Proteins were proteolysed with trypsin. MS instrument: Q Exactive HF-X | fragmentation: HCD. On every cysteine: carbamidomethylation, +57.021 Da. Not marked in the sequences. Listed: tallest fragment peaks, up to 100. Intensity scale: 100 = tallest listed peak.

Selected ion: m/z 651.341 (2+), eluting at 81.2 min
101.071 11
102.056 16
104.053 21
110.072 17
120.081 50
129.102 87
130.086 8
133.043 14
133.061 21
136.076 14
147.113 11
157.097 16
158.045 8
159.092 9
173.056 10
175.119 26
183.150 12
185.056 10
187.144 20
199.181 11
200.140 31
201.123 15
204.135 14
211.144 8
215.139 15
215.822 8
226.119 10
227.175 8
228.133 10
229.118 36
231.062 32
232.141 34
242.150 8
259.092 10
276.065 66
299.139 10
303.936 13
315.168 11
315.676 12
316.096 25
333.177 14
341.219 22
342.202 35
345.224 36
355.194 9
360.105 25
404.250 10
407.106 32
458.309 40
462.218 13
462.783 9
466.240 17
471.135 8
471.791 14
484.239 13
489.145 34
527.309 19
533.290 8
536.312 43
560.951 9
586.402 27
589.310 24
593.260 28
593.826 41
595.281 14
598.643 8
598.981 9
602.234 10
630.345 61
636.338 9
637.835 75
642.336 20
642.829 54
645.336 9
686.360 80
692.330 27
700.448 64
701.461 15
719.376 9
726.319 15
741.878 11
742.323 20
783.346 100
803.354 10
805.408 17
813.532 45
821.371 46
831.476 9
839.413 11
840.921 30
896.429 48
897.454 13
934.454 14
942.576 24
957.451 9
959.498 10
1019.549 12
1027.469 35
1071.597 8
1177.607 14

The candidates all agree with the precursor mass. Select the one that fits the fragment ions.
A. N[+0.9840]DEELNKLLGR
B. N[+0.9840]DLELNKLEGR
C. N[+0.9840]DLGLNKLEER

The peptide is N[+0.9840]DEELNKLLGR (A). Count of matched b and y ions: 16 for A, 6 for B and 5 for C.

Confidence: 99%
Peak assignments: 102.056 [imm E], 175.119 [y_1], 231.062 [b_2], 232.141 [y_2], 345.224 [y_3], 360.105 [b_3], 458.309 [y_4], 462.783 [y_8-18(2+)], 471.135 [b_4-18], 471.791 [y_8(2+)], 489.145 [b_4], 527.309 [y_9-18(2+)], 536.312 [y_9(2+)], 586.402 [y_5], 593.826 [y_10(2+)], 602.234 [b_5], 642.336 [parent-18(2+)], 642.829 [parent-17(2+)], 700.448 [y_6], 813.532 [y_7], 942.576 [y_8], 957.451 [b_8]